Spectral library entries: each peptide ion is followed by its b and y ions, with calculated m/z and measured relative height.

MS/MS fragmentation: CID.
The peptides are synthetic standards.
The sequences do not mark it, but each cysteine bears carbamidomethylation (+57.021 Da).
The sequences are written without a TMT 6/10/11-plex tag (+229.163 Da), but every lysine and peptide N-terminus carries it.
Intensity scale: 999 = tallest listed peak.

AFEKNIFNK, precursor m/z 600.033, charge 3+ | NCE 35
188.642 30 y(1)^2
301.207 150 b(1)
375.739 20 y(4)^2
376.276 240 y(1)
432.761 10 y(5)^2
448.276 80 b(2)
467.792 230 b(4)^2
490.319 330 y(2)
524.813 569 b(5)^2
577.318 260 b(3)
581.355 999 b(6)^2
611.390 300 y(6)^2
637.387 779 y(3)
654.889 410 b(7)^2
675.911 170 y(7)^2
711.911 450 b(8)^2
749.445 599 y(8)^2
750.471 290 y(4)
864.514 140 y(5)
934.576 20 b(4)
1048.619 20 b(5)
1161.703 30 b(6)
1308.772 10 b(7)

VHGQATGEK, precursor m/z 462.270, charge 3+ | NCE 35
233.652 30 b(2)^2
262.163 20 b(3)^2
281.674 10 y(3)^2
326.192 829 b(4)^2
329.239 70 b(1)
332.197 90 y(4)^2
361.711 999 b(5)^2
367.716 60 y(5)^2
376.276 390 y(1)
412.235 440 b(6)^2
431.745 340 y(6)^2
440.746 310 b(7)^2
466.298 60 b(2)
505.318 679 y(2)
523.319 100 b(3)
528.785 10 y(8)^2
562.340 829 y(3)
651.378 110 b(4)
663.387 490 y(4)
722.415 90 b(5)
734.425 210 y(5)

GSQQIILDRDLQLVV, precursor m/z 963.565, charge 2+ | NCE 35
374.224 10 b(2)
502.282 30 b(3)
620.864 40 b(9)^2
630.341 110 b(4)
678.378 370 b(10)^2
734.920 60 b(11)^2
743.425 150 b(5)
798.949 649 b(12)^2
842.509 290 y(7)
855.491 809 b(13)^2
856.509 200 b(6)
905.025 999 b(14)^2
969.593 40 b(7)
1070.620 70 y(9)
1084.620 280 b(8)
1183.704 90 y(10)
1296.789 30 y(11)
1355.748 30 b(10)
1424.847 20 y(12)
1468.832 10 b(11)
1552.906 10 y(13)
1596.891 10 b(12)
1639.938 10 y(14)

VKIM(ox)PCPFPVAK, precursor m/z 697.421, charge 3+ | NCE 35
322.221 90 y(4)^2
329.239 30 b(1)
343.752 40 b(2)^2
376.276 60 y(1)
400.294 90 b(3)^2
444.281 30 y(6)^2
447.313 160 y(2)
473.812 240 b(4)^2
522.338 20 b(5)^2
524.297 50 y(7)^2
546.381 60 y(3)
572.823 70 y(8)^2
602.353 460 b(6)^2
643.434 999 y(4)
646.341 20 y(9)^2
650.880 20 b(7)^2
686.497 10 b(2)
724.414 569 b(8)^2
772.940 10 b(9)^2
790.502 90 y(5)
799.581 40 b(3)
822.474 70 b(10)^2
857.993 30 b(11)^2
881.512 50 y(11)^2
887.555 430 y(6)
946.616 130 b(4)
1047.586 10 y(7)
1144.639 120 y(8)
1203.699 40 b(6)
1447.821 20 b(8)

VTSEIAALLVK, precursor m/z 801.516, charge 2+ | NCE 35
329.239 250 b(1)
376.276 709 y(1)
386.778 50 y(5)^2
430.286 120 b(2)
475.344 509 y(2)
517.318 90 b(3)
586.876 60 y(9)^2
588.428 699 y(3)
646.361 809 b(4)
701.512 509 y(4)
759.445 719 b(5)
772.549 769 y(5)
830.482 679 b(6)
843.586 719 y(6)
901.519 999 b(7)
956.671 500 y(7)
1014.603 979 b(8)
1085.713 180 y(8)
1127.687 659 b(9)
1172.745 240 y(9)
1226.756 390 b(10)
1273.793 599 y(10)

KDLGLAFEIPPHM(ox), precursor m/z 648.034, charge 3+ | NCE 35
303.112 40 y(2)
351.731 70 b(2)^2
400.165 40 y(3)
408.273 30 b(3)^2
436.784 20 b(4)^2
479.229 40 y(8)^2
493.326 70 b(5)^2
497.218 250 y(4)
528.845 150 b(6)^2
535.771 10 y(9)^2
564.281 10 y(10)^2
587.428 50 b(1)
602.379 100 b(7)^2
610.302 60 y(5)
620.823 90 y(11)^2
666.900 929 b(8)^2
702.455 20 b(2)
723.442 999 b(9)^2
771.968 70 b(10)^2
820.495 10 b(11)^2
886.413 20 y(7)
889.024 30 b(12)^2